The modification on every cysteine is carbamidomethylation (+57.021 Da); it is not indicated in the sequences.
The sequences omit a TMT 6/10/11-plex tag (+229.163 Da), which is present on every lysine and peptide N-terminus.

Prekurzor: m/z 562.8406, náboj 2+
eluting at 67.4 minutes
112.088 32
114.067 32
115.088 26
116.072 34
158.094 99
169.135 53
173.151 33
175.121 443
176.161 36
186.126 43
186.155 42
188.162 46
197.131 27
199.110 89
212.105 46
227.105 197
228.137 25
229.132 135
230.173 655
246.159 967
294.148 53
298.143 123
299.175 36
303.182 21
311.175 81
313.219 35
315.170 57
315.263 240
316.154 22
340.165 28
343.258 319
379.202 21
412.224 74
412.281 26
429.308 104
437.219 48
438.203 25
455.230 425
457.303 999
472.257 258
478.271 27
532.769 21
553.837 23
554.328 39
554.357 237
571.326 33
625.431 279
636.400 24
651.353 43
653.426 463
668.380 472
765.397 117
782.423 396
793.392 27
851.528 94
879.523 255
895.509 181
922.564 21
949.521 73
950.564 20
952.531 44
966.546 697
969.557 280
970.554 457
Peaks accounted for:
175.121 y1 +R
246.159 y2 +A
472.257 y4 +PE
571.326 y5 +V
668.380 y6 +P
782.423 y7 +N
343.258 b1 +L
457.303 b2 +N
554.357 b3 +P
653.426 b4 +V
879.523 b6 +PE
950.564 b7 +A
158.094 y1-NH3
229.132 y2-NH3
455.230 y4-NH3
651.353 y6-NH3
765.397 y7-NH3
636.400 b4-NH3
315.263 a1
429.308 a2
625.431 a4
851.528 a6
922.564 a7
553.837 p-H2O^2
554.328 p-NH3^2
169.135 int. PV-CO
197.131 int. PV
199.110 int. PE-CO
212.105 int. NP
227.105 int. PE
298.143 int. PEA
311.175 int. NPV
112.088 imm(R-NH3)
230.173 tag ion
Possible sequences:
  LNPVPEAR (prob. 99%)
Modifications: only the fixed ones; Formula: C47[13C]4H86N13[15N]O14; Theoretical neutral mass: 1123.6552 Da; Precursor error: +10.1 ppm; Explained intensity: 75%; Bonds covered: 6 of 7; Protein's organism: Desulfitobacterium hafniense; Stretches of unproven order: P5-E6

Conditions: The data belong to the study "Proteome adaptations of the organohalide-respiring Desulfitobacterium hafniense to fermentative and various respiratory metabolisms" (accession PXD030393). This one is from Desulfitobacterium hafniense DCB-2. The sample: strain: DCB-2; material: cells; extract: OFF-Gel peptide fraction; fraction: 06. The proteins had been digested by trypsin. Acquisition: HCD on Orbitrap Fusion Lumos.